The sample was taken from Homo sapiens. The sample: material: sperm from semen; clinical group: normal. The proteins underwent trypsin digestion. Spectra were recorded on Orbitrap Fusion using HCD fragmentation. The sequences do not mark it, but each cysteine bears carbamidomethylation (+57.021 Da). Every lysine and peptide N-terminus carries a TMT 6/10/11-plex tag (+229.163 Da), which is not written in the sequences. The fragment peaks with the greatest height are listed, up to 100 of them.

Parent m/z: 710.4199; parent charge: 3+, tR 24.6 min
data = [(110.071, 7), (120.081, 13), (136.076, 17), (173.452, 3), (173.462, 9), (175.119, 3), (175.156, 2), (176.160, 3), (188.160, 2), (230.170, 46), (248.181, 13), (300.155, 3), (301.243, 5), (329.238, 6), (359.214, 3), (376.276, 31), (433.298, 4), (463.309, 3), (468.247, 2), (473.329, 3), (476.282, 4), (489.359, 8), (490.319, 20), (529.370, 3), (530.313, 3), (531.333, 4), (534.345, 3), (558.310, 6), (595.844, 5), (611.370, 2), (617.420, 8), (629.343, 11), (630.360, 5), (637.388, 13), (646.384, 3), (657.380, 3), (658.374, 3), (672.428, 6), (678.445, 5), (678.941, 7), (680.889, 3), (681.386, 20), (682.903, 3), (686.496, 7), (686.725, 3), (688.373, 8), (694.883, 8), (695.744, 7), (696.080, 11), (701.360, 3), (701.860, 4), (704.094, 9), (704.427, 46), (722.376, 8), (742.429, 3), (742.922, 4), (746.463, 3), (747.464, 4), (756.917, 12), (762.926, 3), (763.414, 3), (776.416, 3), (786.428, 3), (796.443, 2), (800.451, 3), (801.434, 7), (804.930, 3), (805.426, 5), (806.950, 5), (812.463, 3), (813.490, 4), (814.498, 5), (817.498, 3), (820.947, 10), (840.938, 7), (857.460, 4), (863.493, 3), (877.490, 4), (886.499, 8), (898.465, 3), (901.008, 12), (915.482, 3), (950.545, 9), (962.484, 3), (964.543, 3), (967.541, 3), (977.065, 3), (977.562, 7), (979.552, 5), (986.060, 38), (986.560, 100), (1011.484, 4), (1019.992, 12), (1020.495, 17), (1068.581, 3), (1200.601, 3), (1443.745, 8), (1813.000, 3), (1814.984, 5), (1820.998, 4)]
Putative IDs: unidentified
Observed mass: 2128.238 Da